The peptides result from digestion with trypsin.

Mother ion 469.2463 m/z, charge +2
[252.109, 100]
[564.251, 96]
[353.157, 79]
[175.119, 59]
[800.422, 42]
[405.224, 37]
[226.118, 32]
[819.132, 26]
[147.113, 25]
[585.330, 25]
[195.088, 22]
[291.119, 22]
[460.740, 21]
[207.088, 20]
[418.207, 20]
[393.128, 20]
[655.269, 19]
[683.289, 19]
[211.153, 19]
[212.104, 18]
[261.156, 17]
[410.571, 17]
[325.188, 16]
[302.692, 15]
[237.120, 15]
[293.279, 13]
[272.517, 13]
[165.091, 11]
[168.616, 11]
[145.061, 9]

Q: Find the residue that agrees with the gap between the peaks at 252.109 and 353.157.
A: The two peaks differ by 101.048; this matches threonine (T), residue mass 101.048.

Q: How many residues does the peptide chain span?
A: Its length is 8 residues.

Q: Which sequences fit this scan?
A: HNTPNLNK
Conf.: 99%

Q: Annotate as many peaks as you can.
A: 252.11 = b2, 564.25 = b5, 353.16 = b3, 800.42 = y7, 147.11 = y1, 585.33 = y5, 212.10 = internal PN, 261.16 = y2, 325.19 = internal PNL